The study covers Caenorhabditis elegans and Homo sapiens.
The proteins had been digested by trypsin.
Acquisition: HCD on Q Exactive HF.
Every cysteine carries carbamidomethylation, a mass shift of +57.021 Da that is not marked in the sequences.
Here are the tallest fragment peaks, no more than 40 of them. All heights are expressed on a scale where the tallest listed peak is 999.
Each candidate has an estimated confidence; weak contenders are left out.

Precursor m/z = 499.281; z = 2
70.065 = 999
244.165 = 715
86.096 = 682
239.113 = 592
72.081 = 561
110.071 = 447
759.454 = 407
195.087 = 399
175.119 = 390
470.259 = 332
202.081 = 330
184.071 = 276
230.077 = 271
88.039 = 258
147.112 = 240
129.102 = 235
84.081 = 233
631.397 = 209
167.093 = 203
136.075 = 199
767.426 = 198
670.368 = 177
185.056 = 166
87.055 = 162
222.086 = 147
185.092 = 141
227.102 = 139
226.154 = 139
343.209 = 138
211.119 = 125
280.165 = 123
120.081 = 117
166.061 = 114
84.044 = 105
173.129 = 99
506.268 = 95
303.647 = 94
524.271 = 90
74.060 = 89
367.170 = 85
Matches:
#1 THQMVLLR (confidence 90%)
Molecular formula: C43H76N14O11S | Explained intensity: 35% | Protein match: Nuclear pore complex protein Nup107 (NUP107, P57740) | Position in protein: 843-850 | Taxon: Homo sapiens | Precursor neutral mass: 996.547 Da | Order not shown by the fragments: T1-H2, M4-L7
Fragment ions: 72.081 = imm V | 74.060 = a1 | 84.044 = imm Q-NH3 | 86.096 = imm L/I | 110.071 = imm H | 175.119 = y1 | 211.119 = a2 | 239.113 = b2 | 367.170 = b3 | 631.397 = y5 | 759.454 = y6